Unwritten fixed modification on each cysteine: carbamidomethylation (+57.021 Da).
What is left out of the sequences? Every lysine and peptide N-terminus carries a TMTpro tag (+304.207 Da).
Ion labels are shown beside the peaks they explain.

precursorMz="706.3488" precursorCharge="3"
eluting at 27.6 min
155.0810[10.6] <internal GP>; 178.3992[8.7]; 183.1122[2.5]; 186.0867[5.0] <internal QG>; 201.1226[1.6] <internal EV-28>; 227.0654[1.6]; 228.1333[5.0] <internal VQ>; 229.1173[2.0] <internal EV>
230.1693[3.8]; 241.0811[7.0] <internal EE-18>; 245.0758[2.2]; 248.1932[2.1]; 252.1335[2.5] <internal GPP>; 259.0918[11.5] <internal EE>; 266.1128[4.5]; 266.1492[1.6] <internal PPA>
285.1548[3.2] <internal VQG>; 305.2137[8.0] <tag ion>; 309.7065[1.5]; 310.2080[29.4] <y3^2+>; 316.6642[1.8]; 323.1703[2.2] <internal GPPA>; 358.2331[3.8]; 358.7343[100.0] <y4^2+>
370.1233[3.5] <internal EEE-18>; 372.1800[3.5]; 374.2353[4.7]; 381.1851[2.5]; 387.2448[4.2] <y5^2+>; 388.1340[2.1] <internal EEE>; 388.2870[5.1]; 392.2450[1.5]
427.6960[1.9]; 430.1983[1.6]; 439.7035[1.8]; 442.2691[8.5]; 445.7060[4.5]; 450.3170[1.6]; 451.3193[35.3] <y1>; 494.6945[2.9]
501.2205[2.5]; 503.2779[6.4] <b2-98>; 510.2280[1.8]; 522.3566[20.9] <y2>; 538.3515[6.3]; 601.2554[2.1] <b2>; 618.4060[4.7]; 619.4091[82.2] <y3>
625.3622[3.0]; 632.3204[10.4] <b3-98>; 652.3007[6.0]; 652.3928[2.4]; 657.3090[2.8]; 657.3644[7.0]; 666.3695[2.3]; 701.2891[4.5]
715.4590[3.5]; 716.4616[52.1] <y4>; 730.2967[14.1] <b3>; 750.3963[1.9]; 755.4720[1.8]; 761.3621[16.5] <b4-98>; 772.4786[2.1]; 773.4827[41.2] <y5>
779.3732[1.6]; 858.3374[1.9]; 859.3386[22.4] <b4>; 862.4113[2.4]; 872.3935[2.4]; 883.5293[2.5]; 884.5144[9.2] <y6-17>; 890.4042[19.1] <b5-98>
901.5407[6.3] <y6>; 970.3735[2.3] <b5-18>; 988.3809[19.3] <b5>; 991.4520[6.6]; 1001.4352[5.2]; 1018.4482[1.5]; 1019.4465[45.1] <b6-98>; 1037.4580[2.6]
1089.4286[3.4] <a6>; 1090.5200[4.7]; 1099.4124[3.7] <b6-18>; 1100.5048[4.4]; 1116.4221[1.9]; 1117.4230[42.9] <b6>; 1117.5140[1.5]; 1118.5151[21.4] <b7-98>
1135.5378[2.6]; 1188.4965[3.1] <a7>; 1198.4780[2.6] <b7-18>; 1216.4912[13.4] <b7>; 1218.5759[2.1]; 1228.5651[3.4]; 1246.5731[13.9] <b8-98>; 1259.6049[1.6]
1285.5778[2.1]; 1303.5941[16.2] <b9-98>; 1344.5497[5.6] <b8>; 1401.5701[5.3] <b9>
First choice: S(+79.97)EEEEEVQGPPAK
ID confidence: secure, 99%
Modified residues: phosphorylation on S1; Calculated monoisotopic mass: 2116.0222 Da; Precursor mass error: +1.1 ppm; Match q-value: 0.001; Taxon: Homo sapiens; Termini: one end was not made by the enzyme

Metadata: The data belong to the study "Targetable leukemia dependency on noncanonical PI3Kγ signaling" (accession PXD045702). Species: Homo sapiens. Proteins were digested with trypsin. Acquisition details: instrument Orbitrap Fusion Lumos, fragmentation HCD.